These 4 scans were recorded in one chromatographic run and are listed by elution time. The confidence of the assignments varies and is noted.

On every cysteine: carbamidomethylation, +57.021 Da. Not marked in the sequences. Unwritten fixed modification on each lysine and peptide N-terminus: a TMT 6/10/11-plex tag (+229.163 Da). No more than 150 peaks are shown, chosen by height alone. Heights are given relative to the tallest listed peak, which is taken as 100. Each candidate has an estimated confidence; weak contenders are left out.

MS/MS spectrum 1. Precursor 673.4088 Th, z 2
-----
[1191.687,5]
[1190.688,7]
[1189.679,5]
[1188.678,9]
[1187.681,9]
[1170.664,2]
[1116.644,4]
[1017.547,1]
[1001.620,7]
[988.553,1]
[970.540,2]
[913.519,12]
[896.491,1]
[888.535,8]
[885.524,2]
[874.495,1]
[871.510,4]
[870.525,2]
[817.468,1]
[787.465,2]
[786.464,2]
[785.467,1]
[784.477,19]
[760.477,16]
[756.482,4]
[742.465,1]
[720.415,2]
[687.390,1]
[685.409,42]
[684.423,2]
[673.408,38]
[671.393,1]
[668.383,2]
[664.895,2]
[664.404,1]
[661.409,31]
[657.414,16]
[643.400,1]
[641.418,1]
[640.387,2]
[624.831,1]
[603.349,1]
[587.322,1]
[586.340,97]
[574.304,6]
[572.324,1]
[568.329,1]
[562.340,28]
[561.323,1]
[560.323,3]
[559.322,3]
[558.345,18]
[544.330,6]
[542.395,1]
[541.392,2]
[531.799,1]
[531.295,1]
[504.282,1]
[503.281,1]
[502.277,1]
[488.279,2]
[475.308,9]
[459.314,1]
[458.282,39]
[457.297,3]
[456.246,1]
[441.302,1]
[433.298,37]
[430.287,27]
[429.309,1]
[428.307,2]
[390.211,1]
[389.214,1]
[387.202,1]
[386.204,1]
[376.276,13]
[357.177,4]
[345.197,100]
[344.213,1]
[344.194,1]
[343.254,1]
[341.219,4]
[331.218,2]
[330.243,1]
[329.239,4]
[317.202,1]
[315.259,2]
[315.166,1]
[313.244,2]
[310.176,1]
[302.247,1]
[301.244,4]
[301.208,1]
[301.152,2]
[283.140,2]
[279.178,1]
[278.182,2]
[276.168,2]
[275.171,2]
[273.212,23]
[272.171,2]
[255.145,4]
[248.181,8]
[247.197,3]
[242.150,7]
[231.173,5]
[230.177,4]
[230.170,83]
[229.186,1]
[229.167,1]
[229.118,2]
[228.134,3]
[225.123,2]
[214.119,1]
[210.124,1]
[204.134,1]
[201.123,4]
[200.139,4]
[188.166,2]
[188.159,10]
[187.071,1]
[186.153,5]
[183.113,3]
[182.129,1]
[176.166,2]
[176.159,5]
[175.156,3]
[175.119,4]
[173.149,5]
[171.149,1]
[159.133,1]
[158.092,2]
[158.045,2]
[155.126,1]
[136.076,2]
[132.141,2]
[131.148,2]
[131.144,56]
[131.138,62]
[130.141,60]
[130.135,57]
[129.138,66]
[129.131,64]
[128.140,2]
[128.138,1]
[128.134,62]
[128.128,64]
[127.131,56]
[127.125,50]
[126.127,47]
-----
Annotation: 126.13 tag reporter, 127.13 tag reporter, 127.13 tag reporter, 128.13 tag reporter, 128.13 tag reporter, 128.14 tag reporter, 128.14 tag reporter, 129.13 tag reporter, 129.14 tag reporter, 130.14 tag reporter, 130.14 tag reporter, 131.14 tag reporter, 131.14 tag reporter, 131.15 tag reporter, 132.14 tag reporter iso1, 187.07 EG internal, 200.14 QV-CO internal, 201.12 VE-CO internal, 228.13 QV internal, 229.12 VE internal, 230.17 cleaved tag, 231.17 cleaved tag iso1, 242.15 IQ internal, 317.20 a1, 341.22 IQV internal, 345.20 b1, 376.28 y1, 430.29 a2, 433.30 y2, 456.25 QVVE internal, 458.28 b2, 544.33 y3-H2O, 558.35 a3, 562.34 y3, 568.33 b3-H2O, 586.34 b3, 643.40 y4-H2O, 657.41 a4, 661.41 y4, 664.40 parent-H2O^2, 664.90 parent-NH3^2, 668.38 b4-NH3, 673.41 parent^2, 685.41 b4, 742.47 y5-H2O, 756.48 a5, 760.48 y5, 784.48 b5, 870.53 y6-H2O, 871.51 y6-NH3, 885.52 a6, 888.54 y6, 896.49 b6-NH3, 913.52 b6, 970.54 b7, 1001.62 y7
Ranked matches:
1) DIQVVEGK | very strong
Monoisotopic mass: 1344.8019 Da
From protein: NudC domain-containing protein 1 (Nudcd1, A0A9K3Y8F7)

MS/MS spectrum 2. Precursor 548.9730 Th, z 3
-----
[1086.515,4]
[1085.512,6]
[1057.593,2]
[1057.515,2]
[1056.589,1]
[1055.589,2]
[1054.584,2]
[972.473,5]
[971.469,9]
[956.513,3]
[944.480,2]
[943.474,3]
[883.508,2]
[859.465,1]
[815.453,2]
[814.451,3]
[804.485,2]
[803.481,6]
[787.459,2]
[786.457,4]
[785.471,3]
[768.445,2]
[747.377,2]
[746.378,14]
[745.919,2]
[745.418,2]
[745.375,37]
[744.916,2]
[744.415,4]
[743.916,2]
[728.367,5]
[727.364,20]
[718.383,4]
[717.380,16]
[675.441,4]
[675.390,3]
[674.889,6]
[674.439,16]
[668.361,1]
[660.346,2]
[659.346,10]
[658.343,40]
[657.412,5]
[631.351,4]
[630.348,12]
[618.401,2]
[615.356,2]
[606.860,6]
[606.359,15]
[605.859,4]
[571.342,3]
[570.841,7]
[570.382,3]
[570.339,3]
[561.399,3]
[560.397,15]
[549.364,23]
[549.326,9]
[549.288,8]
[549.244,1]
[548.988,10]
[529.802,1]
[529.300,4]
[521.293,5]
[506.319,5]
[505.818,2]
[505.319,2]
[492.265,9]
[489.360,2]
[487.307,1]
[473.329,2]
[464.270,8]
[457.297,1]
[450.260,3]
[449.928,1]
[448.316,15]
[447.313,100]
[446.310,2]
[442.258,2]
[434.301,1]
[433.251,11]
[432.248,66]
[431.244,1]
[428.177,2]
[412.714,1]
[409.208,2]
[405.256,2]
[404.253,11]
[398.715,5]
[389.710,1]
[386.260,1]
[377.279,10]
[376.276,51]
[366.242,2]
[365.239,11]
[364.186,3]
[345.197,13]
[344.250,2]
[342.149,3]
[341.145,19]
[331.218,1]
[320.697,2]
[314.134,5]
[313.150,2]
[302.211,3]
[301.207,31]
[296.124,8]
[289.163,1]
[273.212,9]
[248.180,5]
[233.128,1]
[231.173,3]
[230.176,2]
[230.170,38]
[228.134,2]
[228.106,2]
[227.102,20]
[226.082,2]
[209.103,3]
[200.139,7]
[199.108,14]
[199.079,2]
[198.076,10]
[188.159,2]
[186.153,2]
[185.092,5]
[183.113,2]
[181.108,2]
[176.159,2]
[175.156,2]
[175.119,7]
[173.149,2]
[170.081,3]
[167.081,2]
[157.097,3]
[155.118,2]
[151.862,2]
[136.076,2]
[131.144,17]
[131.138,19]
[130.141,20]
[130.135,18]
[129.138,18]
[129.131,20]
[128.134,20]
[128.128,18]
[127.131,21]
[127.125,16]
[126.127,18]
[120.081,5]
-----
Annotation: 126.13 tag reporter, 127.13 tag reporter, 127.13 tag reporter, 128.13 tag reporter, 128.13 tag reporter, 129.13 tag reporter, 129.14 tag reporter, 130.14 tag reporter, 130.14 tag reporter, 131.14 tag reporter, 131.14 tag reporter, 157.10 SP-CO internal, 167.08 SP-H2O internal, 185.09 SP internal, 199.11 PE-CO internal, 200.14 NI-CO internal, 227.10 PE internal, 228.11 PE internal iso1, 228.13 NI internal, 230.17 cleaved tag, 231.17 cleaved tag iso1, 273.21 a1, 296.12 PES-H2O internal, 301.21 b1, 302.21 b1 iso1, 314.13 PES internal, 341.15 PEN internal, 342.15 PEN internal iso1, 376.28 y1, 377.28 y1 iso1, 404.25 a2, 405.26 a2 iso1, 428.18 SPEN internal, 432.25 b2, 433.25 b2 iso1, 442.26 y6-NH3^2, 447.31 y2, 448.32 y2 iso1, 529.30 b3, 560.40 y3, 561.40 y3 iso1, 630.35 a4, 631.35 a4 iso1, 657.41 y4-NH3, 658.34 b4, 659.35 b4 iso1, 660.35 b4 iso2, 674.44 y4, 675.44 y4 iso1, 717.38 a5, 718.38 a5 iso1, 727.36 b5-H2O, 728.37 b5-H2O iso1, 745.38 b5, 746.38 b5 iso1, 747.38 b5 iso2, 785.47 y5-H2O, 786.46 y5-NH3, 787.46 y5-NH3 iso1, 803.48 y5, 804.49 y5 iso1, 883.51 y6-NH3, 943.47 a7, 944.48 a7 iso1, 971.47 b7, 972.47 b7 iso1, 1057.52 a8, 1085.51 b8, 1086.52 b8 iso1
Ranked matches:
1) AMPESPENIAK | very strong
Monoisotopic mass: 1643.8958 Da
From protein: Vacuolar protein sorting 13 homolog C (Vps13c, A0A8I5ZMR7)

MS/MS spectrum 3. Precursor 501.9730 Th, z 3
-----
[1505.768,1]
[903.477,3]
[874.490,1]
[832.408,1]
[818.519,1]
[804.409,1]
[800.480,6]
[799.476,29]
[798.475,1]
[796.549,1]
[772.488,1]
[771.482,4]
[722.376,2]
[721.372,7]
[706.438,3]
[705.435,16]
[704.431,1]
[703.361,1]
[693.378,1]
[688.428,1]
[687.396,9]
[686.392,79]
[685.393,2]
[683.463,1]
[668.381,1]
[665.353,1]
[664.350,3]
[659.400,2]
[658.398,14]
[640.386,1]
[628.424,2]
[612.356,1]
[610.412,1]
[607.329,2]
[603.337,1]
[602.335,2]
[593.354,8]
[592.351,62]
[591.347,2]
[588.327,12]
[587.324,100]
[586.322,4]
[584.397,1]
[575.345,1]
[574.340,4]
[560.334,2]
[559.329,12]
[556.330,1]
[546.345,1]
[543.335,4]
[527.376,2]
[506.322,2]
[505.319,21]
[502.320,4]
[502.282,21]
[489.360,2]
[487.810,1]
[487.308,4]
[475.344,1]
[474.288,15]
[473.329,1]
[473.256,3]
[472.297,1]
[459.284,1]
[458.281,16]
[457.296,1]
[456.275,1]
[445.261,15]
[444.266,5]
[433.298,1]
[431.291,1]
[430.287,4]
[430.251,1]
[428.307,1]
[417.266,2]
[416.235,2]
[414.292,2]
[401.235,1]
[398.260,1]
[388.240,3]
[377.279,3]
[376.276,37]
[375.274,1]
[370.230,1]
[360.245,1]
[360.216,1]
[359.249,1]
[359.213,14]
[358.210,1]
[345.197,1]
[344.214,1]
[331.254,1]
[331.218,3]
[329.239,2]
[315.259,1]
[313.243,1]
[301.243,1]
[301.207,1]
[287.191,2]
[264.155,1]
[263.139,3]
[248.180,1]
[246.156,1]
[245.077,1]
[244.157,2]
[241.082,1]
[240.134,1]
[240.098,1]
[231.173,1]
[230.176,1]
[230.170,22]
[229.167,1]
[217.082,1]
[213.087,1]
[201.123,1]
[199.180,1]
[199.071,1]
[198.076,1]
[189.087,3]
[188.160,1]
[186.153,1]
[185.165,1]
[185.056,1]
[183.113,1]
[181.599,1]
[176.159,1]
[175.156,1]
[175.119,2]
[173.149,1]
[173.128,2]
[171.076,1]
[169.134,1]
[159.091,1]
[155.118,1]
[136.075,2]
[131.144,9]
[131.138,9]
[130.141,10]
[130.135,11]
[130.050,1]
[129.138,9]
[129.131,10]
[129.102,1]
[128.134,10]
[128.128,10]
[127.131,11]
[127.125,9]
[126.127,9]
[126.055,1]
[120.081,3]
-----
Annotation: 126.13 tag reporter, 127.13 tag reporter, 127.13 tag reporter, 128.13 tag reporter, 128.13 tag reporter, 129.13 tag reporter, 129.14 tag reporter, 130.14 tag reporter, 130.14 tag reporter, 131.14 tag reporter, 131.14 tag reporter, 173.13 LS-CO internal, 183.11 LS-H2O internal, 189.09 SE-CO internal, 199.07 SE-H2O internal, 201.12 LS internal, 217.08 SE internal, 230.17 cleaved tag, 231.17 cleaved tag iso1, 244.16 y2-H2O^2, 301.24 a1, 329.24 b1, 344.21 y4-H2O^2, 359.25 y1-NH3, 376.28 y1, 377.28 y1 iso1, 444.27 b2, 474.29 y6^2, 487.31 y2-H2O, 505.32 y2, 506.32 y2 iso1, 574.34 y3-H2O, 575.35 y3-H2O iso1, 592.35 y3, 593.35 y3 iso1, 658.40 a4, 659.40 a4 iso1, 668.38 b4-H2O, 686.39 b4, 687.40 b4 iso1, 705.44 y4, 706.44 y4 iso1, 771.48 a5, 772.49 a5 iso1, 799.48 b5, 800.48 b5 iso1, 818.52 y5
Ranked matches:
1) VDLEILSEK | weak
2) VDLIELSEK | very weak

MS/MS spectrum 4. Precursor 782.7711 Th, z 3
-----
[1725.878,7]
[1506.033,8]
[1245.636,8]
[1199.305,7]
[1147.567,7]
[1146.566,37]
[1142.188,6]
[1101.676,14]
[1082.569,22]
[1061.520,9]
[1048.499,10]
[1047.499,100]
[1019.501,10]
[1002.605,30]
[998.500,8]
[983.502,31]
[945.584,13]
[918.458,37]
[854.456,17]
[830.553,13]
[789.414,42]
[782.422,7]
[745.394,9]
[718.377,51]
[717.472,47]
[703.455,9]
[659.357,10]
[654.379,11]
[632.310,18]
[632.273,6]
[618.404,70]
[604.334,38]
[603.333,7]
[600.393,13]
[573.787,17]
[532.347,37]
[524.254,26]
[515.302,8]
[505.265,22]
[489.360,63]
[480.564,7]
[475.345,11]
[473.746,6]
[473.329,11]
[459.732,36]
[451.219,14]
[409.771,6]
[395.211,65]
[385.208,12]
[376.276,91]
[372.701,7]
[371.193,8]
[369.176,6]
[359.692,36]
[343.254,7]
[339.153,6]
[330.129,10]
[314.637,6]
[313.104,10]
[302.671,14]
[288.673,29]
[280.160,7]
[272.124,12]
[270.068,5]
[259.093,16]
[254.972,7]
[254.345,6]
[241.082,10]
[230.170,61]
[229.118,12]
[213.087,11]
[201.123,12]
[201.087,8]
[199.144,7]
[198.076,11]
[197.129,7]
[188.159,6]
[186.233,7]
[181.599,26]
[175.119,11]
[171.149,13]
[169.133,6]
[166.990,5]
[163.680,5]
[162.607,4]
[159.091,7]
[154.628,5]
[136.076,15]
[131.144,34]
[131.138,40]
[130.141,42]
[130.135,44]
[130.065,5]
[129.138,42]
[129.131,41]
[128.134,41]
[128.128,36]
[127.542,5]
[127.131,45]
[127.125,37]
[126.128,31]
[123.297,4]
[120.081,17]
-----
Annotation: 126.13 tag reporter, 127.13 tag reporter, 127.13 tag reporter, 128.13 tag reporter, 128.13 tag reporter, 129.13 tag reporter, 129.14 tag reporter, 130.14 tag reporter, 130.14 tag reporter, 131.14 tag reporter, 131.14 tag reporter, 171.15 VV-CO internal, 199.14 VV internal, 201.09 AE internal, 201.12 EV-CO internal, 229.12 EV internal, 230.17 cleaved tag, 241.08 EE-H2O internal, 259.09 EE internal, 272.12 VGD internal, 330.13 AEE internal, 371.19 VVGD internal, 376.28 y1, 385.21 VGDL internal, 489.36 y2, 505.27 b2, 600.39 y3-H2O, 604.33 b3, 618.40 y3, 654.38 b4-CH4SO, 717.47 y4, 718.38 b4, 789.41 b5, 830.55 y5, 854.46 b6-CH4SO, 918.46 b6, 945.58 y6, 983.50 b7-CH4SO, 1002.61 y7, 1019.50 a7, 1047.50 b7, 1048.50 b7 iso1, 1082.57 b8-CH4SO, 1101.68 y8, 1146.57 b8, 1147.57 b8 iso1, 1245.64 b9
Ranked matches:
1) M(ox)QVNAEEVVVGDLVEIK | very strong
Monoisotopic mass: 2345.2918 Da
From protein: Sodium/potassium-transporting ATPase subunit alpha-3 (Atp1a3, P06687)

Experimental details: The sample was prepared from Rattus norvegicus. The sample: material: whole brain. The digest was prepared with trypsin. Acquired on Orbitrap Fusion with HCD.